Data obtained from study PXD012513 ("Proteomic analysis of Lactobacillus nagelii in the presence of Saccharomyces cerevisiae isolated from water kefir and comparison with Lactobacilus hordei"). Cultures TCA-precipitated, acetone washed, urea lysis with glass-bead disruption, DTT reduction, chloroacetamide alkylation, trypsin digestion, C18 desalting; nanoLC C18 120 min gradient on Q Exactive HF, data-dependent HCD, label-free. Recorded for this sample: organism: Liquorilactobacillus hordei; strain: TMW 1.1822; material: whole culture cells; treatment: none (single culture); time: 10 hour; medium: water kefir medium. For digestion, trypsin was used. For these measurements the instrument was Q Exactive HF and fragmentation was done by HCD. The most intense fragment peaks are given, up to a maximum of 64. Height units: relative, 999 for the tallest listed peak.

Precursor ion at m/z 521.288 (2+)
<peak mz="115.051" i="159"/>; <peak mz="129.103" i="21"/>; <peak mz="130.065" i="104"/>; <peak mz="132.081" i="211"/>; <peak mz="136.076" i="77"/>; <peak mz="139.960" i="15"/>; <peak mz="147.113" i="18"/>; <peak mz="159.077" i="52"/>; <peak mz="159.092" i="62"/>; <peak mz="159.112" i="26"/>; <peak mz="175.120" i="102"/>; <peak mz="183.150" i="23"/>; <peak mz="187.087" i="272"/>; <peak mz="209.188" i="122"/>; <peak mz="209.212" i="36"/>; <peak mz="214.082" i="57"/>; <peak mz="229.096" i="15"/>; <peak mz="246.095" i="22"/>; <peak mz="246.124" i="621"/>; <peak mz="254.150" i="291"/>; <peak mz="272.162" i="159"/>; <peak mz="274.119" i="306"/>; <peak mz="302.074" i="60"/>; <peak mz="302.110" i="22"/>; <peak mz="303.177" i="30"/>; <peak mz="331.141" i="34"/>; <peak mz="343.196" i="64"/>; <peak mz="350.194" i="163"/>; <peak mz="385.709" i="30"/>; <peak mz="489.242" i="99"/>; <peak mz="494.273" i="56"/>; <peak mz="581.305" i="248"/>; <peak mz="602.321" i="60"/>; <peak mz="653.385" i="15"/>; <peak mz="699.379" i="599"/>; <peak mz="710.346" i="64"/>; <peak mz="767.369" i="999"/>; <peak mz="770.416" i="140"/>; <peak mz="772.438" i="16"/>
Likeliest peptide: GTIAPLGEAGR
Chance of being right: 99%
Lower-ranked matches: n/a
Mods: none
Calculated mass: 1040.5615 Da
Share of listed intensity explained: 33%
Bonds covered: 7 of 10
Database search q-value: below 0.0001
Observed mass: 1040.561 Da
Peak labels: y1 +R at 175.120; y3 +AG at 303.177; y5 +GE at 489.242; y6 +L at 602.321; y7 +P at 699.379; y7 2+ at 350.194; y8 +A at 770.416; y8 2+ at 385.709; b2 +GT at 159.077; b3 +I at 272.162; b4 +A at 343.196; b3-H2O at 254.150